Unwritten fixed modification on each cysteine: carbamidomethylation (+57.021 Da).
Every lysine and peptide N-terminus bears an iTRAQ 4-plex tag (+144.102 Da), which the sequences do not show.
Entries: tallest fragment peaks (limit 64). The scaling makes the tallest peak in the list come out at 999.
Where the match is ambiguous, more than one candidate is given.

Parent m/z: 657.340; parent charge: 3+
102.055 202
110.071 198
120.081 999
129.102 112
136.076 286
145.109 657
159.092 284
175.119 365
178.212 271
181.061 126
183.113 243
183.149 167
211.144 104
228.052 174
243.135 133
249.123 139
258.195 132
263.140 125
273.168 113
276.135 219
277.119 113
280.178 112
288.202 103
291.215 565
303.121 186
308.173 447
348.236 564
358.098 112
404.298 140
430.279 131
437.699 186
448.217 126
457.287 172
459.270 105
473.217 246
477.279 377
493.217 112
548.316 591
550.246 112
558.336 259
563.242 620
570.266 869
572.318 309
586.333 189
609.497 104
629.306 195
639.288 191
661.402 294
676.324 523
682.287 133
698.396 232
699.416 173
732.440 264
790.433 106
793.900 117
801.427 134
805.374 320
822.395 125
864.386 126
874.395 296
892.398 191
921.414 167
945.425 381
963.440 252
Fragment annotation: 291.215 [y1], 348.236 [y2], 477.279 [y3], 548.316 [y4], 661.402 [y5], 732.440 [y6], 448.217 [b3], 563.242 [b4], 676.324 [b5], 805.374 [b6], 892.398 [b7], 963.440 [b8], 459.270 [y3-H2O], 874.395 [b7-H2O], 945.425 [b8-H2O], 243.135 [IE internal], 276.135 [FQ internal], 102.055 [imm. E], 120.081 [imm. F], 145.109 [cleaved tag]
Rank 1: TSDDIESAFQALAEGK
Match confidence: 90%
PTMs: only the fixed ones
Elemental formula: C79[13C]6H136N20[15N]2O31
Monoisotopic mass: 1968.9884 Da
Intensity explained: 48%
Bond coverage: 12 of 15
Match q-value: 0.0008
Protein match: Spectrin alpha chain, erythrocytic 1 (Spta1, P08032)
Organism: Mus musculus
Order taken from the database: T1-D3, F9-Q10

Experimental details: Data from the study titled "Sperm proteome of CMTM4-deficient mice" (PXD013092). organism=Mus musculus. Recorded for this sample: material: sperm; itraq mix: Cmtm4 knockout and wild type. The digest was prepared with trypsin. These spectra were measured on Q Exactive.